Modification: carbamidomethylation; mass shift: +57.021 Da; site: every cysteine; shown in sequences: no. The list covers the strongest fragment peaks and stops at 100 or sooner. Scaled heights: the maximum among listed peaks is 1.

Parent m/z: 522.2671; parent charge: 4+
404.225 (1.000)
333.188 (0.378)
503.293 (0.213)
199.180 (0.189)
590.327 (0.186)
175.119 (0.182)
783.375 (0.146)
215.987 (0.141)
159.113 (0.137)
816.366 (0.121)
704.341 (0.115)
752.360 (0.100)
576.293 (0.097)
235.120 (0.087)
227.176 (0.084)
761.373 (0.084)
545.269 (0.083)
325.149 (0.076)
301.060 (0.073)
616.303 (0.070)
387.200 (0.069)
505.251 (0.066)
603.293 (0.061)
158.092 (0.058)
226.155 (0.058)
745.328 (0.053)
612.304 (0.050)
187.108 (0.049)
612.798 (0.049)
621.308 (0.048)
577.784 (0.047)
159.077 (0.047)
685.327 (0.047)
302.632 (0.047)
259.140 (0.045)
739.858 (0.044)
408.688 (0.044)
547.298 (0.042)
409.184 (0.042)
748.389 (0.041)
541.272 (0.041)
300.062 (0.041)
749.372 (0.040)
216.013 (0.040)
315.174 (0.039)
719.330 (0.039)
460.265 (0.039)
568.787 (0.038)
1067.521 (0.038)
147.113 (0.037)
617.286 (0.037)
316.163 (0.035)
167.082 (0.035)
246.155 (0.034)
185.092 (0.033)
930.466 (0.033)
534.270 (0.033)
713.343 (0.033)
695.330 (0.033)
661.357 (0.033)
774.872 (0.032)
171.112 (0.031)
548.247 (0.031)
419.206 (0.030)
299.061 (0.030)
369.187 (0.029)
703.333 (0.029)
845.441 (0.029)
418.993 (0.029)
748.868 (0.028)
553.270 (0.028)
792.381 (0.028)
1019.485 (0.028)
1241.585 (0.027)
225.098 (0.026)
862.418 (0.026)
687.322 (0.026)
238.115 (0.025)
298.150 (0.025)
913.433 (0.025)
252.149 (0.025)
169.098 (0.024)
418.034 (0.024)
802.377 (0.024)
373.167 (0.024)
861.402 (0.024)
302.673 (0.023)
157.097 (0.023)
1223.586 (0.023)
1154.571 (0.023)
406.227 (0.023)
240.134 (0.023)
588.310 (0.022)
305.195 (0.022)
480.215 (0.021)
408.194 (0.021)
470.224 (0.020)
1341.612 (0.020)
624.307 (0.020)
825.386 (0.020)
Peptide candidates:
  KPPHSPASQHSSPSASVAGTR (confident)
PTMs: none; Theoretical neutral mass: 2085.0352 Da; Matched intensity: 63%; Bonds covered: 14 of 20; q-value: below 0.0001; Protein match: Alveolar soft part sarcoma chromosome (EmuJ_001106000, A0A068YEU1); Observed mass: 2085.039 Da
Peaks accounted for: 157.097 (SP-CO internal), 158.092 (y1-NH3), 159.077 (AS internal), 159.113 (SV-CO internal), 167.082 (SP-H2O internal), 169.098 (PA internal), 171.112 (VA internal), 175.119 (y1), 185.092 (SP internal), 187.108 (SV internal), 225.098 (HS internal), 226.155 (b2), 235.120 (PH internal), 252.149 (y5 2+), 259.140 (y2-NH3), 305.195 (b3-H2O), 315.174 (y3-H2O), 316.163 (y3-NH3), 333.188 (y3), 387.200 (y4-NH3), 404.225 (y4), 409.184 (HSSP internal), 419.206 (PPHS internal), 460.265 (b4), 503.293 (y5), 534.270 (b10 2+), 547.298 (b5), 568.787 (b11-H2O 2+), 577.784 (b11 2+), 590.327 (y6), 612.304 (b12-H2O 2+), 612.798 (b12-NH3 2+), 621.308 (b12 2+), 661.357 (y7), 704.341 (b14-H2O 2+), 713.343 (b14 2+), 739.858 (b15-H2O 2+), 748.389 (y8), 748.868 (b15 2+), 749.372 (b15 2+ M+1), 761.373 (y16-H2O 2+), 783.375 (b16-H2O 2+), 792.381 (b16 2+), 845.441 (y9), 930.466 (b9), 1067.521 (b10), 1154.571 (b11), 1223.586 (b12-H2O), 1241.585 (b12)
Probable second peptide in the scan: RATSEASTGQACVAR (3+, m/z 522.26): 246.155 (y2), 505.251 (y4), 545.269 (b5), 576.293 (y5), 616.303 (b6), 703.333 (b7), 861.402 (b9), 862.418 (y8)

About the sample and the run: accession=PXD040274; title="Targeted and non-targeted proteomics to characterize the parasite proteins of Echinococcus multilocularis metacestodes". The sample under study is from Echinococcus multilocularis. Experimental condition: material: metacestode vesicle tissue; method: nanoLC C18, Q Exactive, data-dependent label-free. Proteins were proteolysed with trypsin. The technique used to fragment the peptides was HCD.